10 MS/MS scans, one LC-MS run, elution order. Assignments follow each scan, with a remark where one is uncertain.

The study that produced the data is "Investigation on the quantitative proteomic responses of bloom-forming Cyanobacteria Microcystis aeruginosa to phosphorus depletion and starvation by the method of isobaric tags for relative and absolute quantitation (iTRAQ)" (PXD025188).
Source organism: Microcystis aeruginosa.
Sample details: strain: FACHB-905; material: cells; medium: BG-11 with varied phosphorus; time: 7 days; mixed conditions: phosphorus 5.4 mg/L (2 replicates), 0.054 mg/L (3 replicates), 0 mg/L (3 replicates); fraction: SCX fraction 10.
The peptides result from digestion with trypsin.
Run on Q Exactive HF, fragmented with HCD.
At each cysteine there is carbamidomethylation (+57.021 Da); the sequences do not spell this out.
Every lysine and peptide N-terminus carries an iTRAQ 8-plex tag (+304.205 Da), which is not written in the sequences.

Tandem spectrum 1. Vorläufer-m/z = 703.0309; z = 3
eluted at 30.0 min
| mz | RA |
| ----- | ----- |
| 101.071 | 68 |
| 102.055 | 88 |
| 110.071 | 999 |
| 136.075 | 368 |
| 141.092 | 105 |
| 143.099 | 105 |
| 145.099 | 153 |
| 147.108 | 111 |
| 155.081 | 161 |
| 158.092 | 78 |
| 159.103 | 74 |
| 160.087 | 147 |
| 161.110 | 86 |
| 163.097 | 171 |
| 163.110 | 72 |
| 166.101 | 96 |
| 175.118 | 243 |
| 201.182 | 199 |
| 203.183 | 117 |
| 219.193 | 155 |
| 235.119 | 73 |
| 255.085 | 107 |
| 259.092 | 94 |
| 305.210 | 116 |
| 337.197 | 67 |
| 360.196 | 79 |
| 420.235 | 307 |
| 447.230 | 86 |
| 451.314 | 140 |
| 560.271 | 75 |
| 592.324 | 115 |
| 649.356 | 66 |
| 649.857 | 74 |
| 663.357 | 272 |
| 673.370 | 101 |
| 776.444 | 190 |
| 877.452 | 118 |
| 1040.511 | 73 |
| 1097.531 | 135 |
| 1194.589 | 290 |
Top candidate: N[Deamidated]ATAIHPGYGFLAENAR (near certain)
Interpreted peaks: imm E 102.055, imm H 110.071, imm Y 136.075, internal-PG 155.081, y1-NH3 158.092, y1 175.118, internal-HP 235.119, tag ion 305.210, y3 360.196, b1 420.235, y5 560.271, b3 592.324, b4 663.357, y6 673.370, b5 776.444, y8 877.452, y9 1040.511, y10 1097.531, y11 1194.589

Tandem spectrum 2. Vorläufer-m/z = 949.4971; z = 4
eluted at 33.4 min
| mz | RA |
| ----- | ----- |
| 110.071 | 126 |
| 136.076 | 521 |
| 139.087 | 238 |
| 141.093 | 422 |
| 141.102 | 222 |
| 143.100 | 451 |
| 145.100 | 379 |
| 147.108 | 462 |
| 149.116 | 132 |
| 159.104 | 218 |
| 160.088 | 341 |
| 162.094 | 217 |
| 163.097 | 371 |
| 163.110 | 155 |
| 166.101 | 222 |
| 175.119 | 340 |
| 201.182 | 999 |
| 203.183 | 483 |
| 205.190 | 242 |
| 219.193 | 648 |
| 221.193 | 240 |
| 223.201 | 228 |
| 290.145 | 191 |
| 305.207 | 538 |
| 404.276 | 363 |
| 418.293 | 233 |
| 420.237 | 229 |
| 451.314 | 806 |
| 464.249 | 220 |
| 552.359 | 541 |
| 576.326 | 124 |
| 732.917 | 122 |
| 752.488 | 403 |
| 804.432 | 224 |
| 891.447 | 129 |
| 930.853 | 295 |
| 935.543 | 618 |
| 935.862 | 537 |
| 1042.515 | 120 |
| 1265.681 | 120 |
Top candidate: DGVLDSVTDQDSKDSTYSMSSTLSLTK at M+2 (very likely)
Interpreted peaks: imm Y 136.076, tag ion 305.207, b1 420.237, y1 451.314, y2 552.359, b3 576.326, b5 804.432, b14++ 1042.515

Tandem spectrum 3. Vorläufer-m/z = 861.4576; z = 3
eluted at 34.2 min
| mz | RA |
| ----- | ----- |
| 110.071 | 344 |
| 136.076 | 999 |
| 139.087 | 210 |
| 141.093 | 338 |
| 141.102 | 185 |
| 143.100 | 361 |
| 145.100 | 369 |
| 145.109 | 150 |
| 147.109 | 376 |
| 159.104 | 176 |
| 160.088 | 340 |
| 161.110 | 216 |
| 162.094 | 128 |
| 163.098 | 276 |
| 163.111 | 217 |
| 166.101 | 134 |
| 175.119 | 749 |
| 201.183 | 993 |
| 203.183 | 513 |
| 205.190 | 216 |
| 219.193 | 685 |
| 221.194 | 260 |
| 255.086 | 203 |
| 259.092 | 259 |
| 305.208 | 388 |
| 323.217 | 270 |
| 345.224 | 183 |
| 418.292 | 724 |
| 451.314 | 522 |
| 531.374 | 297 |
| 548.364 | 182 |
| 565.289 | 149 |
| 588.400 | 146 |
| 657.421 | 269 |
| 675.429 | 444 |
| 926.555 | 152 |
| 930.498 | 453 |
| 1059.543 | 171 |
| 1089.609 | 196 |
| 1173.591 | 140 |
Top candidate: LIGSPPGYVGYNEGGQLTEAVR at M+1 (near certain)
Interpreted peaks: imm Y 136.076, y1 175.119, y3 345.224, b1 418.292, b2 531.374, b3 588.400, b4-H2O 657.421, b4 675.429, b7 926.555, y9 930.498, y10 1059.543, b8 1089.609, y11 1173.591

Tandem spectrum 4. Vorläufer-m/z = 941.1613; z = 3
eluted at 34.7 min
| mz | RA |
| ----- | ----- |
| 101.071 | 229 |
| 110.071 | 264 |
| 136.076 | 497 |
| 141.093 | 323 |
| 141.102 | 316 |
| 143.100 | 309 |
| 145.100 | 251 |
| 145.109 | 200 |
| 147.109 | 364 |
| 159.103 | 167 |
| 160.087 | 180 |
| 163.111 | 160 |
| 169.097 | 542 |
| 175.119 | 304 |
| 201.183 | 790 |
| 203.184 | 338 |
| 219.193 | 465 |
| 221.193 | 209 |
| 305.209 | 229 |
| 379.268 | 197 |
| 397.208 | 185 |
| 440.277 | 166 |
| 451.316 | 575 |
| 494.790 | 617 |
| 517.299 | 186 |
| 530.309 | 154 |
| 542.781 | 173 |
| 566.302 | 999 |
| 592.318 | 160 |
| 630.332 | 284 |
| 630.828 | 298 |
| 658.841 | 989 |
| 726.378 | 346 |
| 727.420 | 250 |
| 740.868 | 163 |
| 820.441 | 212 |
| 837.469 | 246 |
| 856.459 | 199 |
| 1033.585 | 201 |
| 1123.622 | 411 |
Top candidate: LGEHN[Deamidated]IDVLEGN[Deamidated]EQFINAAK (long shot) / LGEHN[Deamidated]IDVLEGNEQFIN[Deamidated]AAK (long shot) / LGEHN[Deamidated]IDVLEGNEQ[Deamidated]FINAAK (long shot) / LGEHN[Deamidated]IDVLEGNEQFINAAK at M+1 (long shot)
Interpreted peaks for the leading candidate: imm Q 101.071, imm H 110.071, y1 451.316, b7++ 542.781, b8++ 592.318, b5 856.459

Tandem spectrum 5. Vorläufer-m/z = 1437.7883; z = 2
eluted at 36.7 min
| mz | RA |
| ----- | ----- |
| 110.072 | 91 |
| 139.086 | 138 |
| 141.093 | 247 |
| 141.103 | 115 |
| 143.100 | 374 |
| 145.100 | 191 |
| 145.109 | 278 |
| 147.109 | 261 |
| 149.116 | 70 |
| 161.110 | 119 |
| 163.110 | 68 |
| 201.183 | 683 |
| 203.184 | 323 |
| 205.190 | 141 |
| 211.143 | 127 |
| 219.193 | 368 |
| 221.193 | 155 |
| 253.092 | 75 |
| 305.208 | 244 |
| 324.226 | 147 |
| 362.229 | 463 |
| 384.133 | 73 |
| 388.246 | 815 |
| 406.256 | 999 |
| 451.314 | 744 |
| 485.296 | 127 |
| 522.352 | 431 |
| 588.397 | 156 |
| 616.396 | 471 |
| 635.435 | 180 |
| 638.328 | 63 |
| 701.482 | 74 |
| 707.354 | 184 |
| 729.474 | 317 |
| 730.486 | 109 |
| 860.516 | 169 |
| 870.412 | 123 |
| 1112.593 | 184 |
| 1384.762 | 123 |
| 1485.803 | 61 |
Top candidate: TPIIMHDYLTGGFTANTTLAK at M+1 (near certain)
Interpreted peaks: imm H 110.072, internal-PI 211.143, internal-HD 253.092, tag ion 305.208, internal-PII 324.226, internal-MHD 384.133, b1 406.256, y1 451.314, b2-H2O 485.296, y2 522.352, a3 588.397, b3 616.396, y3 635.435, a4 701.482, b4 729.474, b5 860.516, b7 1112.593, y11 1384.762, y12 1485.803

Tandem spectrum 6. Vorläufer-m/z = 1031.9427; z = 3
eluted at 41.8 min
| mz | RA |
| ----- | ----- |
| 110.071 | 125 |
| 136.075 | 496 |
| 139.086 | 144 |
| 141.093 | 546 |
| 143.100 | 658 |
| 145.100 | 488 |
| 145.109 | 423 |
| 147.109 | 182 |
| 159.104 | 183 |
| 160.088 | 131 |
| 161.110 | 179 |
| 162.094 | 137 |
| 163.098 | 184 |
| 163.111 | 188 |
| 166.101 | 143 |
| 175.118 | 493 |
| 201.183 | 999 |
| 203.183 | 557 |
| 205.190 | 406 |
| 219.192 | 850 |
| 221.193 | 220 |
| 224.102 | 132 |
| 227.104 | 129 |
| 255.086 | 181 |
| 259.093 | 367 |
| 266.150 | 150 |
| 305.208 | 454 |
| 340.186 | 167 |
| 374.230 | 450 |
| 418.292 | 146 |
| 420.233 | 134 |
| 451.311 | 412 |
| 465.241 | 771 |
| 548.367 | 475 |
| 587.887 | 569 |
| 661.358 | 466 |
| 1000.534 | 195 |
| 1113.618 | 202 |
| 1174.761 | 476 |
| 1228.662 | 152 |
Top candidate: CPVPELLGGPSVFIFPPKPK at M+2 (very likely)
Interpreted peaks: tag ion 305.208, internal-PEL 340.186, y1 451.311, b1 465.241, y2 548.367, y5++ 587.887, b3 661.358, b6 1000.534, b7 1113.618, y5 1174.761

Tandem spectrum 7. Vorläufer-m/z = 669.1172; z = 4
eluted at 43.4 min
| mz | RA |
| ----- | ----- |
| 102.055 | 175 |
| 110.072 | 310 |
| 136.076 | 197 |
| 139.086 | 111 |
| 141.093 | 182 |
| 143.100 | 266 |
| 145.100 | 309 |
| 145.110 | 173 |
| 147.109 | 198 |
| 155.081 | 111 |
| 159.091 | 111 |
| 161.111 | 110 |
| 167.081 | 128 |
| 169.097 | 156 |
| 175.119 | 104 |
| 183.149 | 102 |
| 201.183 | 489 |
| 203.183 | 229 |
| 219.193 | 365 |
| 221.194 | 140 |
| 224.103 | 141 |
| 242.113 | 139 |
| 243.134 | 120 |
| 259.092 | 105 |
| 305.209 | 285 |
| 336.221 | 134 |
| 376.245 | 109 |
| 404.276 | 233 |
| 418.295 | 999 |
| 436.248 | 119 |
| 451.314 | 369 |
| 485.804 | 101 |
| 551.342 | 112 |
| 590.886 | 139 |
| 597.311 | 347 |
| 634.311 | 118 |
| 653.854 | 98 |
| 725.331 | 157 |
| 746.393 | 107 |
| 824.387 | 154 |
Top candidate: IPSTPGSLEAALESLEKDHA (long shot)
Interpreted peaks: imm E 102.055, imm H 110.072, b1 418.295

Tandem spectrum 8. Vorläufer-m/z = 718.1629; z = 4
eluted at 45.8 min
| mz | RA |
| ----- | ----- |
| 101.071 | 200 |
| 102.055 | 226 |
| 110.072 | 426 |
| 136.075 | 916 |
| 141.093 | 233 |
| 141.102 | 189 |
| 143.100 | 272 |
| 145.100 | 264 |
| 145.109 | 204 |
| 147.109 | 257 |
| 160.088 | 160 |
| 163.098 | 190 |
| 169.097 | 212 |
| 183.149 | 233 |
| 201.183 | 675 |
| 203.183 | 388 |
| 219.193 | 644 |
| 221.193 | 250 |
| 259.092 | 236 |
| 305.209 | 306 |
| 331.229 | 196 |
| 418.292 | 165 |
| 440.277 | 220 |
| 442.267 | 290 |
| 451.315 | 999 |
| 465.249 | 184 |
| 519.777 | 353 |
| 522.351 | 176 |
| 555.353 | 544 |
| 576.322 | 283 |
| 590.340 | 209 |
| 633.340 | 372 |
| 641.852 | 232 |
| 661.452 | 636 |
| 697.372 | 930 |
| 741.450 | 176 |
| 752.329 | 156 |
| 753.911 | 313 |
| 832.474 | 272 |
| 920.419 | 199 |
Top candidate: HIPQEELNQLLLAADFAPLK at M+1 (near certain)
Interpreted peaks: imm Q 101.071, imm E 102.055, imm H 110.072, internal-AP-CO 141.102, internal-AP 169.097, internal-EE 259.092, tag ion 305.209, y3++ 331.229, y5++ 440.277, b1 442.267, y1 451.315, b6++ 519.777, b2 555.353, b7++ 576.322, b8++ 633.340, y3 661.452, b9++ 697.372, b10++ 753.911

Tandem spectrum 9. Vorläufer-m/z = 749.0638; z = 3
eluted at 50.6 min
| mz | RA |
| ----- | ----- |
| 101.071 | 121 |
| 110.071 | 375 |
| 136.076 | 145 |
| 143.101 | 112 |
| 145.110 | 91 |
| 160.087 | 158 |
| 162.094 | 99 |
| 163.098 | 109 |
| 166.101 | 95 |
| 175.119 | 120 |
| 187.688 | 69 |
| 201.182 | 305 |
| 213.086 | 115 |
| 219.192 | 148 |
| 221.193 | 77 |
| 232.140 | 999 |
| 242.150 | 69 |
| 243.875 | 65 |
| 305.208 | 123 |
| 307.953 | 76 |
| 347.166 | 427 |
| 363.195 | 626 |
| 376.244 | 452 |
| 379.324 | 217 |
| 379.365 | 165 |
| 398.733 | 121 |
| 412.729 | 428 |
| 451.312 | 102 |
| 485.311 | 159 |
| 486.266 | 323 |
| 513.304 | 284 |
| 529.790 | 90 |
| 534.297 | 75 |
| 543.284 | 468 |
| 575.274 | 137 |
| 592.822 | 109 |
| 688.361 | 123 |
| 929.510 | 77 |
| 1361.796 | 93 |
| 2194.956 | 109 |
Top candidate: AHPDVFNVMLQILDDGR at M+1 (near certain)
Interpreted peaks: imm Q 101.071, imm H 110.071, y1 175.119, internal-PD 213.086, y2 232.140, internal-LQ 242.150, y3 347.166, b4++ 363.195, b1 376.244, b5++ 412.729, a2 485.311, b6++ 486.266, b2 513.304, b7++ 543.284, y5 575.274, b8++ 592.822, y6 688.361, y8 929.510

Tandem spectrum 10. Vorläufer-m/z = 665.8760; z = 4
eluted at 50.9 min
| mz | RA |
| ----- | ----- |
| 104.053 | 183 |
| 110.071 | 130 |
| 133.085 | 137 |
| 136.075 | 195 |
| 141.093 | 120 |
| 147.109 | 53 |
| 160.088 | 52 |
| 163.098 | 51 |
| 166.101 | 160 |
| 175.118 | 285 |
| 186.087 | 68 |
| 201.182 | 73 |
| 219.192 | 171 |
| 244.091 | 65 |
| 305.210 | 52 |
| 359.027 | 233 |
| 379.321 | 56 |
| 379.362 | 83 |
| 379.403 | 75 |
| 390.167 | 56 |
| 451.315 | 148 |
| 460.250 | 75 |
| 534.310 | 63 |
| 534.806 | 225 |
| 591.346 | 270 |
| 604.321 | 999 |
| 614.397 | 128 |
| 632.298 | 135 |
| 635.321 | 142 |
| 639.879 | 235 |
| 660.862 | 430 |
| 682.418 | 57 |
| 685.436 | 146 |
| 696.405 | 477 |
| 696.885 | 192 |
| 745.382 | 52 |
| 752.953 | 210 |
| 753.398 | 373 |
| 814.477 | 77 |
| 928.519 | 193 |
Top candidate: RTPGFTGADLANLLNEAAILAAR at M+1 (very likely)
Interpreted peaks: y1 175.118, internal-GAD 244.091, tag ion 305.210, b9++ 604.321, y6 614.397, b10++ 660.862, y7 685.436, b12++ 753.398, y8 814.477, y9 928.519